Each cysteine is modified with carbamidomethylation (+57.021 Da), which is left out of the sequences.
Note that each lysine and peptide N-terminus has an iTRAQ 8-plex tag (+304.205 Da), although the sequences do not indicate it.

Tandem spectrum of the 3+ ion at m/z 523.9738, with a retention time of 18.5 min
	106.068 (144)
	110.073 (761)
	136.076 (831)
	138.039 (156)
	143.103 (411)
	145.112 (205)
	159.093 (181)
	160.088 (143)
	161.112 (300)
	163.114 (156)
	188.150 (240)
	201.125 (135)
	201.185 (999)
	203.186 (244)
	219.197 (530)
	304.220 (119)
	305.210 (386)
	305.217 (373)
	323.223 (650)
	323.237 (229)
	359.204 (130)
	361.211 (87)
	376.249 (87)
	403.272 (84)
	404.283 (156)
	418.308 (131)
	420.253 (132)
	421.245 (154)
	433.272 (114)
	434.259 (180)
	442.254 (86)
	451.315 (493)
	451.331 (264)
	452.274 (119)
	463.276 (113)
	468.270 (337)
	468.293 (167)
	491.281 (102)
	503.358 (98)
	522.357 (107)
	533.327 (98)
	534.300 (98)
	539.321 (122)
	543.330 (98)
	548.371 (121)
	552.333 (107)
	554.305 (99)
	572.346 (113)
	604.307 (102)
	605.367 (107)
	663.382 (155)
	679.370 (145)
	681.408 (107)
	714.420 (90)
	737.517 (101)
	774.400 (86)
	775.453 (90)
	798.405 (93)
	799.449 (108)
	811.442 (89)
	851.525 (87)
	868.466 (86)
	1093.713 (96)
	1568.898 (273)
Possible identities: {"ALDSVIDTK": "45%"}
Fragment matches:
ion	m/z
whole tag	305.210
b1+	376.249
y1+	451.315

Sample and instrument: Organism of origin: Arachis hypogaea. Experimental condition: run type: fraction series; material: shell; extract: high-pH reversed-phase peptide fraction; itraq channels: mixed treatment conditions. Protease used: trypsin. The measurements were made on TripleTOF 5600.